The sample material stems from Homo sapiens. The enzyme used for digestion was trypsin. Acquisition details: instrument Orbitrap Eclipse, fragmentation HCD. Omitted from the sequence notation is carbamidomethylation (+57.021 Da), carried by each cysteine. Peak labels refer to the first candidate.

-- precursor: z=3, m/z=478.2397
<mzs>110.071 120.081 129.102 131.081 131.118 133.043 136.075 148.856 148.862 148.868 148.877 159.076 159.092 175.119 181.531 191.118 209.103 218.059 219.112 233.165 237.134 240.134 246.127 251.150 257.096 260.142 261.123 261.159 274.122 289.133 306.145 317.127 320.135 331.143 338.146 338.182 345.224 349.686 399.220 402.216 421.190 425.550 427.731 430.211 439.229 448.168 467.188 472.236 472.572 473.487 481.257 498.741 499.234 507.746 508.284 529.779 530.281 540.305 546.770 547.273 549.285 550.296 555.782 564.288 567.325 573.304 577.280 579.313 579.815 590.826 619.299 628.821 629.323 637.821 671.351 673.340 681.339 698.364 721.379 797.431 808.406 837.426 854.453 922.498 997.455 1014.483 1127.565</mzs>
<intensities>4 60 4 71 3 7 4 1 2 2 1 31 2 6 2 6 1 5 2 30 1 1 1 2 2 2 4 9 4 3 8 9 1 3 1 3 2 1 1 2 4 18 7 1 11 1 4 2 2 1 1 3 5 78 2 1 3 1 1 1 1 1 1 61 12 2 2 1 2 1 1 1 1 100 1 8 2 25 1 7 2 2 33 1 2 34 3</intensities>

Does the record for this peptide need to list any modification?
No, nothing to report.

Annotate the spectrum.
y(10)++ (637.821), y(8)++ (507.746), a(2) (131.081), y(9)++ (564.288), imm F (120.081), y(8) (1014.483), y(7) (854.453), b(2) (159.076), internal-FL-CO (233.165), y(5) (698.364), y(10)+++ (425.550), y(4) (567.325), y(3) (439.229), internal-CGV (317.127), internal-FL (261.159), y(11)++ (673.340), b(3) (306.145), y(6) (797.431), imm C(cam) (133.043), y(7)++ (427.731), internal-AF-CO (191.118), y(1) (175.119), internal-CG (218.059), y(8)-NH3++ (499.234), internal-LC (274.122), internal-FLC (421.190), imm Y (136.075), y(2) (338.182), y(8)-H2O++ (498.741), internal-LCG (331.143), y(9) (1127.565), internal-AF (219.112), precursor-H2O+++ isotope (472.572), y(8)-NH3 (997.455), y(7)-NH3 (837.426), precursor-H2O+++ (472.236), internal-MK (260.142), y(5)-NH3 (681.339), internal-LCGV (430.211), internal-LC-CO (246.127), y(6)++ (399.220), internal-CGVM (448.168), y(4)-NH3 (550.296), y(10)-H2O++ isotope (629.323), y(5)++ (349.686), y(10)-H2O++ (628.821)

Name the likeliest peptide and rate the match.
* SAFLCGVMKTYR: 99%